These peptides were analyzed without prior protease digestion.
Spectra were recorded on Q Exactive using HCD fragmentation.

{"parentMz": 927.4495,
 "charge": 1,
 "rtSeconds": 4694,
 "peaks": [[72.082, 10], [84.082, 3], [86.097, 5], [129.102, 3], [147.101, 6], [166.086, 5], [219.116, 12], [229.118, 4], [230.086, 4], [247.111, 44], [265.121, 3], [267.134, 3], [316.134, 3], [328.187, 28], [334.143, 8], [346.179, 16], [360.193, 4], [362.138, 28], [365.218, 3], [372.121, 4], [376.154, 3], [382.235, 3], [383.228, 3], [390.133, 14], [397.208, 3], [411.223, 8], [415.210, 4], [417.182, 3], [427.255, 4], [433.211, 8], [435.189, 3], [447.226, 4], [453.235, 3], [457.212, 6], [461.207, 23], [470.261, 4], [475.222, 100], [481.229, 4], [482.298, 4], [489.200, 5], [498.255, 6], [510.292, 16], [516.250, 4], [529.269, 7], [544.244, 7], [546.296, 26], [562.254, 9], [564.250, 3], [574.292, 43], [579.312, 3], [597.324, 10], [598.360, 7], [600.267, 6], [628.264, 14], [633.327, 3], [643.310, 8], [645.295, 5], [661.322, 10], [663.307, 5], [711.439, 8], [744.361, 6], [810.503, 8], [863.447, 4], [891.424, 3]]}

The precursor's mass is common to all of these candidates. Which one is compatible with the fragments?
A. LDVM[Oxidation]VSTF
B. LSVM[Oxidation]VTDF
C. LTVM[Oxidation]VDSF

LDVM[Oxidation]VSTF, choice A.

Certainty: very strong
Fragment annotation: 475.222 b4; 574.292 b5; 362.138 int. DVM[Oxidation]; 328.187 b3; 546.296 a5; 461.207 int. DVM[Oxidation]V; 346.179 int. VM[Oxidation]V; 510.292 b5-CH4SO; 72.082 imm. V; 597.324 b6-CH4SO; 661.322 b6; 334.143 int. M[Oxidation]VS; 411.223 b4-CH4SO; 643.310 b6-H2O; 433.211 int. VM[Oxidation]VS; 600.267 y5; 457.212 b4-H2O; 744.361 b7-H2O; 166.086 y1; 86.097 imm. L/I; 447.226 a4; 229.118 b2; 863.447 precursor-CH4SO; 633.327 a6; 267.134 y2; 316.134 int. M[Oxidation]VS-H2O; 453.235 y4; 435.189 int. M[Oxidation]VST